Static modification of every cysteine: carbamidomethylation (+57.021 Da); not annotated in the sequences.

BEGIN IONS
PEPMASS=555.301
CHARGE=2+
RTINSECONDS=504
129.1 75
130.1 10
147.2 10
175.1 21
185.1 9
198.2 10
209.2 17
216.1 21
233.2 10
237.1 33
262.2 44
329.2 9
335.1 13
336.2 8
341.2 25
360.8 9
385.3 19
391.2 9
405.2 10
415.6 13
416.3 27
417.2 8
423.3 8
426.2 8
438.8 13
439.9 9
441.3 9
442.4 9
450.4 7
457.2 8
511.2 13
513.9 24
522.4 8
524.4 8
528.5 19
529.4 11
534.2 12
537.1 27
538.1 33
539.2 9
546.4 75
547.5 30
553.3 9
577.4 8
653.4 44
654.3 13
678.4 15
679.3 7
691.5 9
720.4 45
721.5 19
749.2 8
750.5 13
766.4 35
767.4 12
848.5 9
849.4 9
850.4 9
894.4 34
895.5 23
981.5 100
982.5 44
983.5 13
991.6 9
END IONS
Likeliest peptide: KSQLVYQ(+0.98)SR (98%)
Mods: deamidation on Q7
Theoretical neutral mass: 1108.5877 Da
Cleavages seen: 7 of 8
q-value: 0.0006
Source protein: Galectin-3-binding protein (LGALS3BP, Q08380)
Location: 427-435
Protein's organism: Homo sapiens
Residues the ladder does not order: V5-Y6
Interpreted peaks:
y1: 175.1
b2-18: 198.2
b2: 216.1
y2: 262.2
y3: 391.2
b4: 457.2
p-18^2: 546.4
y5: 653.4
y5 M+1: 654.3
y6-17: 749.2
y6: 766.4
y6 M+1: 767.4
b7: 848.5
y7: 894.4
y7 M+1: 895.5
y8: 981.5
y8 M+1: 982.5

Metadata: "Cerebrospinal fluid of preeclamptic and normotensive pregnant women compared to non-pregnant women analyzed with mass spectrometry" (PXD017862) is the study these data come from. This one is from Homo sapiens. The sample: material: cerebrospinal fluid; clinical group: preeclampsia. The digest was prepared with trypsin. The instrument was Orbitrap Fusion Lumos. The fragment scans are low resolution (about ±0.5 m/z).